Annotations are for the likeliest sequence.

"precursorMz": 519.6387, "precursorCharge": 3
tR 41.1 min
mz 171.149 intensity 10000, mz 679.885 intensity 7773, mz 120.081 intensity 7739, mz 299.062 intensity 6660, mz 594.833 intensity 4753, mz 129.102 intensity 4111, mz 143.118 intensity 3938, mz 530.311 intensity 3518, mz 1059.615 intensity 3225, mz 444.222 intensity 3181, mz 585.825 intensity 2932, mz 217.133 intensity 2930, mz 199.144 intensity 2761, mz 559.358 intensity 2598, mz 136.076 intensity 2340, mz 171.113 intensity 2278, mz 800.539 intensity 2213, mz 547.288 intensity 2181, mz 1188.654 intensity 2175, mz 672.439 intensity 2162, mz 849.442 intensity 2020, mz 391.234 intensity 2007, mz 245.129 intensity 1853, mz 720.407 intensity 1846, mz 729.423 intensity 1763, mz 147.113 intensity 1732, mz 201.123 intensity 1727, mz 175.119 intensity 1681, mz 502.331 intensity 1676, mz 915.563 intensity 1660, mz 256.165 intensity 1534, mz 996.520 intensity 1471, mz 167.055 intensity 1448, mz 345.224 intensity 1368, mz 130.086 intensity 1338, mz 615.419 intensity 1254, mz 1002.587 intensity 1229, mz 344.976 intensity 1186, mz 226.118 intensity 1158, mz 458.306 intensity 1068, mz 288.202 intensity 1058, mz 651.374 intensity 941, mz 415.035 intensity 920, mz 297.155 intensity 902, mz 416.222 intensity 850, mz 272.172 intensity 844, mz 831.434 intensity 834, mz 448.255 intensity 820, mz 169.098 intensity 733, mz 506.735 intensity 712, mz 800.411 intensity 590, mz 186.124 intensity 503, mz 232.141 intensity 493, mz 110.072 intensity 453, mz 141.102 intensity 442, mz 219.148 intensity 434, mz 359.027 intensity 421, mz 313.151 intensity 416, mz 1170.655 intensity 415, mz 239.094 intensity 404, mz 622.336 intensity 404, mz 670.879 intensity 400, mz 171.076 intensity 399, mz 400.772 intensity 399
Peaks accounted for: 232.141 = y2 +RG; 345.224 = y3 +L; 458.306 = y4 +I; 559.358 = y5 +T; 672.439 = y6 +L; 800.539 = y7 +K; 400.772 = y7^2; 915.563 = y8 +D; 1002.587 = y9 +S; 1059.615 = y10 +G; 530.311 = y10^2; 1188.654 = y11 +E; 594.833 = y11^2; 651.374 = y12^2 +L; 679.885 = y13^2 +G; 729.423 = y14^2 +V; 199.144 = b2 +VV; 256.165 = b3 +G; 1170.655 = y11-H2O; 585.825 = y11-H2O^2; 670.879 = y13-H2O^2; 720.407 = y14-H2O^2; 171.149 = a2; 143.118 = internal GL-CO; 171.113 = internal GL
Candidate: VVGLEGSDKLTILRG (prob. 99%)
Molecular formula: C68H121N19O22 | Mass error: +0.6 ppm | Bond coverage: 13 of 14 | From protein: Ficolin-1 (FCN1, O00602) | Position in protein: 38-52 | Taxon: Homo sapiens | Neutral mass: 1555.894 Da | Order taken from the database: R14-G15

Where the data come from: Taxon: Homo sapiens. Extracellular vesicles isolated from macrophage culture supernatants, digested and analysed by LC-MS/MS on a Q Exactive. The technique used to fragment the peptides was HCD.